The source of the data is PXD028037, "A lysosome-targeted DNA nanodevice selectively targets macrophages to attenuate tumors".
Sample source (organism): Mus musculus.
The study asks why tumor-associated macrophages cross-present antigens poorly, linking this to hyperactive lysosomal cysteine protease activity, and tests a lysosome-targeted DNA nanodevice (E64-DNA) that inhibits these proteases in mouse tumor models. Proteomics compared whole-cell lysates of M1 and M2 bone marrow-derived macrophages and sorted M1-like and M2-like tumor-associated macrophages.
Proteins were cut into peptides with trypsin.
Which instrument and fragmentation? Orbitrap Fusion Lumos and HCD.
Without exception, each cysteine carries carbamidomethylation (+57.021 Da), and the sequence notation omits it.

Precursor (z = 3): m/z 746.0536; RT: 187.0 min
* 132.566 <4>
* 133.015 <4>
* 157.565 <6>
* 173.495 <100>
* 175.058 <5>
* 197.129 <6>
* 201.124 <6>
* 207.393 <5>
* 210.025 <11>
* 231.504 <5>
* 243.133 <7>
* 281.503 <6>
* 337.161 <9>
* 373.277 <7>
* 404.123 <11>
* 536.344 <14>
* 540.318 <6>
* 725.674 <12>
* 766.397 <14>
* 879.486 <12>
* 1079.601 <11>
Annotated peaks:
m/z 373.277: y3 +LIK
m/z 536.344: y4 +Y
m/z 766.397: y6 +DN[Deamidated]
m/z 879.486: y7 +L
m/z 1079.601: y9 +SL
m/z 243.133: b2 +EL
m/z 404.123: int. CQD
Best candidate: ELEAVCQDVLSLLDN[Deamidated]YLIK
Estimated probability: 90%
Protein: 14-3-3 protein gamma (Ywhag, P61982); Organism: Mus musculus; Measured neutral mass: 2235.139 Da; Stretches of unproven order: E1-L2, E3-L10, S11-L12, D14-N15, L17-K19